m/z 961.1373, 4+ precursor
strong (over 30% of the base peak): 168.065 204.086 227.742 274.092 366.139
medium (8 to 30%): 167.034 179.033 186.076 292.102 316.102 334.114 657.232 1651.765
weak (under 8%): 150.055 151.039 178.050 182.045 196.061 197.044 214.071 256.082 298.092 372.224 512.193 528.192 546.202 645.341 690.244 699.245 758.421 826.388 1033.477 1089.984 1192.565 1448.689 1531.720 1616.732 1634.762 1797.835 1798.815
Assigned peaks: y(4) at 372.22, y(6) at 645.34, y(7) at 758.42, y(9) at 1033.48, ox HexNAc-2H2O at 168.07, ox HexNAc-H2O at 186.08, ox HexNAc at 204.09, ox NeuAc-H2O at 274.09, ox NeuAc at 292.10, ox HexHexNAc at 366.14, ox HexHexNAcFuc at 512.19, ox Hex2HexNAc at 528.19, ox HexHexNAcNeuAc at 657.23, Y1++ at 826.39, Y4++ at 1089.98, Y0 at 1448.69, Y1 at 1651.77, Y1+Fuc at 1797.84
Peptide: N(+2391.86)STLC(+57.02)DLC(+57.02)IGPAK selected as M+1
P(correct): 0.90
Could also be: none
Modifications: an N-glycan of composition HexNAc5Hex4Fuc1NeuAc2 on N1, carbamidomethylation on C5 and carbamidomethylation on C8
Elemental formula: C151H250N24O86S2
Calculated monoisotopic mass: 3839.5368 Da
Share of listed intensity explained: 66%
Backbone bonds with an ion: 4 of 12
Residues whose order the peaks leave open: N1-L4, C5-D6, C8-I9, G10-K13

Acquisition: Proteins were subjected to digestion with trypsin. The fragmentation method was HCD.